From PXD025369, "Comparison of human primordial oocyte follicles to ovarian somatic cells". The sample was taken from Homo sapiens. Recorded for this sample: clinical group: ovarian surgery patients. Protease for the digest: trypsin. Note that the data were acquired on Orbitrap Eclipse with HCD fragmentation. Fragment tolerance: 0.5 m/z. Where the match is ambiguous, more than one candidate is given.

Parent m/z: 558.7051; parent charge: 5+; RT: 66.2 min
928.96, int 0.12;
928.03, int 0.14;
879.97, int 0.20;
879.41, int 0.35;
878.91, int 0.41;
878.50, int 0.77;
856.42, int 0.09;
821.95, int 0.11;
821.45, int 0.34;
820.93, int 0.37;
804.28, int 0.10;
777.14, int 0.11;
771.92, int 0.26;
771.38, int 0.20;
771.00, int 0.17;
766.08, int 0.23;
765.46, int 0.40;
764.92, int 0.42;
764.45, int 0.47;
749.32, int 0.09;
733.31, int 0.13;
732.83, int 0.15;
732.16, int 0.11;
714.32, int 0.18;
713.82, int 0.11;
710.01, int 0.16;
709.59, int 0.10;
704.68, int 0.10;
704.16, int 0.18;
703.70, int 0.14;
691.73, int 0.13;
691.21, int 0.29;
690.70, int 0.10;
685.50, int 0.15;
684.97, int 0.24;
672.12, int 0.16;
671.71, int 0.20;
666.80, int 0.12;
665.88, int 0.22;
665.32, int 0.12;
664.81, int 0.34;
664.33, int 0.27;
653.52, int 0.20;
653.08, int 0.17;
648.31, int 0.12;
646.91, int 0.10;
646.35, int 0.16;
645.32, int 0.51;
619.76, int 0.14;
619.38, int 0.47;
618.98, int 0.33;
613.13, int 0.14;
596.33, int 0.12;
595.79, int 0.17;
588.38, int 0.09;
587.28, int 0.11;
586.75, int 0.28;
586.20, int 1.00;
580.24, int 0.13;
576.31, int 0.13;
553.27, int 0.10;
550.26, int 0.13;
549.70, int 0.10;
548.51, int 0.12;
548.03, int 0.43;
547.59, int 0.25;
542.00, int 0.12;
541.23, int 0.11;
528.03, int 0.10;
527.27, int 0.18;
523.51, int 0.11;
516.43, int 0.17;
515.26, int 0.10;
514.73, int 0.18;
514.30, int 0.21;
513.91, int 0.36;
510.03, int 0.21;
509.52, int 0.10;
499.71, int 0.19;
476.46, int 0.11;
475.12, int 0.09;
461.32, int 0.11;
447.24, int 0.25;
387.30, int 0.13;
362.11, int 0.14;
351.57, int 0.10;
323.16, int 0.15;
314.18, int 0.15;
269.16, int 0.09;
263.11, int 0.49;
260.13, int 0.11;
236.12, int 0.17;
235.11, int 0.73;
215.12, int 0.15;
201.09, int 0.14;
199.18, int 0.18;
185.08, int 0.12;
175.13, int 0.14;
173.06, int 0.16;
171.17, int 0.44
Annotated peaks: y2 +LK (260.13); y13++ (764.45); y14++ +L (820.93); y14+++ (548.03); y15++ +D (878.50); y15+++ (586.20); y16++ +V (928.03); y16+++ (619.38); b2 +YV (263.11); b3 +V (362.11); b4 +V (461.32); b5 +D (576.31); b15++ (732.16); b6-H2O (645.32); a2 (235.11); b6-H2O isotope (646.35)
ID: YVVVDSGGGTVDLTVHQIRLPEGHLK
Chance of being right: 0.99
Could also be: nothing close
PTMs: none
Molecular formula: C124H201N35O38
Calculated mass: 2788.4872 Da
Precursor error: +0.7 ppm
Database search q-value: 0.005
From protein: Heat shock 70 kDa protein 12A (HSPA12A, O43301)
Protein positions: 311-336
Residues whose order the peaks leave open: Y1-V2, S6-T10, T14-V15, H16-H24, L25-K26